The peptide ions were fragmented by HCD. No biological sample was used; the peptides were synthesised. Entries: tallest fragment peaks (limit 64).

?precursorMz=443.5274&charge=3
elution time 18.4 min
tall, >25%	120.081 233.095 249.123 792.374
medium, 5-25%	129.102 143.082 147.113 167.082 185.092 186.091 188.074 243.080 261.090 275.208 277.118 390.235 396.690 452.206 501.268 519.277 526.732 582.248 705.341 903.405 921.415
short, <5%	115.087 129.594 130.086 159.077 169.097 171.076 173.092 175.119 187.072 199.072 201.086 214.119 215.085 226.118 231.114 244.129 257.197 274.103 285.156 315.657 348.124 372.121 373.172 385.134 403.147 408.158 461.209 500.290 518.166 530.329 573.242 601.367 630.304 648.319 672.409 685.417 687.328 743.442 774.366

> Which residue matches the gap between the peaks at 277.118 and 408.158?
The residue mass of methionine (M) is 131.040, which matches the gap of 131.040.

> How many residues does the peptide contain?
Residue count: 11.

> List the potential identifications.
FEMESGEEDKK (firm)

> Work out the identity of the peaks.
120.08: immonium F
129.10: y1-H2O
129.59: y2-NH3²⁺
130.09: y1-NH3
147.11: y1
159.08: internal-GE-CO
187.07: internal-GE
233.10: internal-EM-CO
243.08: internal-EM-H2O
244.13: internal-DK
249.12: a2
257.20: y2-H2O
261.09: internal-EM
274.10: internal-ESG
275.21: y2
277.12: b2
315.66: y5-H2O²⁺
348.12: internal-MES
373.17: internal-EDK
390.24: y3
396.69: y7²⁺
403.15: internal-ESGE
408.16: b3
452.21: y8-H2O²⁺
461.21: y8²⁺
501.27: y4-H2O
519.28: y4
526.73: y9²⁺
582.25: y10-H2O²⁺
630.30: y5-H2O
648.32: y5
687.33: y6-H2O
705.34: y6
774.37: y7-H2O
792.37: y7
903.41: y8-H2O
921.42: y8

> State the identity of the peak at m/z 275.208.
m/z 275.208 represents y2, namely the last 2 residues (KK), charge 1+.

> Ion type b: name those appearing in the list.
b2 and b3.

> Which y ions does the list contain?
y1, y2, y3, y4, y5, y6, y7, y8 and y9.

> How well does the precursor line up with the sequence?
Expected m/z 443.5273; deviation +0.1 ppm.